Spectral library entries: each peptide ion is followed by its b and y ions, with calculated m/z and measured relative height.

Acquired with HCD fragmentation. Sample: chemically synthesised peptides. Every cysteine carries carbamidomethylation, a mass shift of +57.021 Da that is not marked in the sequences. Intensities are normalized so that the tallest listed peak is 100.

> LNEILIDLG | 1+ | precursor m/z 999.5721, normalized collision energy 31
<peaks>
189.123; 1 y2
228.134; 23 b2
304.150; 2 y3
357.177; 100 b3
470.261; 74 b4
530.318; 1 y5
583.345; 28 b5
696.429; 5 b6
811.456; 7 b7
</peaks>

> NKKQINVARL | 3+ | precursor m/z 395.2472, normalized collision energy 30
<peaks>
132.102; 2 y1
186.124; 7 b3²⁺
229.658; 3 y4²⁺
243.145; 5 b2
250.153; 5 b4²⁺
288.203; 8 y2
306.695; 5 b5²⁺
343.221; 2 y6²⁺
359.240; 100 y3
363.716; 2 b6²⁺
371.240; 5 b3
458.309; 90 y4
471.298; 25 y8²⁺
499.299; 13 b4
535.346; 24 y9²⁺
572.352; 81 y5
612.383; 8 b5
685.436; 18 y6
813.494; 25 y7
941.589; 2 y8
</peaks>

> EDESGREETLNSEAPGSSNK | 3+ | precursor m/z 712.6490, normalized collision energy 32
<peaks>
147.113; 2 y1
245.077; 7 b2
261.156; 4 y2
295.151; 24 y6²⁺
330.669; 5 y7²⁺
348.188; 4 y3
374.119; 2 b3
402.162; 1 b7²⁺
435.220; 4 y4
492.241; 10 y5
517.207; 3 b9²⁺
573.749; 1 b10²⁺
589.294; 100 y6
630.771; 2 b11²⁺
660.331; 42 y7
674.274; 6 b6
789.374; 15 y8
803.317; 2 b7
838.398; 2 y16²⁺
876.406; 22 y9
881.914; 5 y17²⁺
932.359; 9 b8
946.435; 7 y18²⁺
990.449; 20 y10
1003.948; 2 y19²⁺
1033.407; 16 b9
1146.491; 17 b10
1260.534; 5 b11
1476.609; 1 b13
1547.646; 2 b14
</peaks>

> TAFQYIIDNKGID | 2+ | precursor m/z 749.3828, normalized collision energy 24
<peaks>
134.045; 6 y1
173.092; 42 b2
247.129; 14 y2
304.150; 6 y3
320.160; 42 b3
432.245; 15 y4
444.245; 1 y8²⁺
448.219; 54 b4
525.777; 2 y9²⁺
546.288; 31 y5
589.806; 16 y10²⁺
597.811; 3 b10²⁺
611.282; 61 b5
626.322; 45 b11²⁺
661.315; 74 y6
663.340; 41 y11²⁺
682.864; 21 b12²⁺
724.366; 40 b6
774.399; 100 y7
837.451; 14 b7
887.483; 70 y8
952.477; 4 b8
1050.547; 67 y9
1066.520; 2 b9
1178.605; 15 y10
1194.615; 2 b10
1251.637; 24 b11
1325.674; 7 y11
1364.721; 1 b12
</peaks>

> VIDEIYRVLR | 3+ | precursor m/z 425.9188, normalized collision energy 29
<peaks>
175.119; 8 y1
213.160; 4 b2
353.722; 1 y5²⁺
387.271; 2 y3
410.264; 8 y6²⁺
474.785; 29 y7²⁺
532.298; 100 y8²⁺
588.840; 54 y9²⁺
889.478; 3 b7
</peaks>

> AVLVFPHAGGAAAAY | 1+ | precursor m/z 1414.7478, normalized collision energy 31
<peaks>
171.113; 8 b2
284.197; 43 b3
383.265; 32 b4
530.334; 12 b5
580.273; 2 y7
627.386; 4 b6
651.310; 6 y8
764.445; 20 b7
788.369; 26 y9
835.482; 28 b8
885.421; 100 y10
892.504; 9 b9
949.525; 11 b10
1020.562; 19 b11
1032.490; 20 y11
1091.600; 19 b12
1131.558; 6 y12
1162.637; 18 b13
1233.674; 16 b14
1244.642; 6 y13
</peaks>

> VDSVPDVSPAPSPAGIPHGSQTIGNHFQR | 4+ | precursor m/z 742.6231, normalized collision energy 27
<peaks>
175.119; 2 y1
215.103; 23 b2
294.156; 1 y4²⁺
302.135; 54 b3
303.178; 2 y2
379.688; 1 y6²⁺
401.203; 19 b4
450.246; 2 y3
493.580; 13 y13³⁺
498.256; 2 b5
550.282; 2 y15³⁺
587.305; 2 y4
594.299; 1 y10²⁺
606.312; 44 y17³⁺
613.283; 7 b6
622.810; 5 y11²⁺
635.322; 4 y18³⁺
667.673; 59 y19³⁺
691.352; 14 y20³⁺
701.348; 2 y5
712.351; 5 b7
723.703; 50 y21³⁺
739.866; 61 y13²⁺
752.714; 49 y22³⁺
758.369; 8 y6
785.737; 2 y23³⁺
796.408; 2 y14²⁺
799.383; 4 b8
824.919; 10 y15²⁺
856.430; 100 y25³⁺
860.437; 6 y16²⁺
871.453; 3 y7
908.964; 41 y17²⁺
952.480; 9 y18²⁺
967.473; 3 b10
972.501; 2 y8
1001.006; 63 y19²⁺
1036.525; 8 y20²⁺
1085.051; 51 y21²⁺
1100.560; 1 y9
1128.567; 14 y22²⁺
1151.558; 1 b12
1178.101; 3 y23²⁺
1187.592; 1 y10
1235.615; 1 y24²⁺
1244.613; 3 y11
1478.725; 7 y13
</peaks>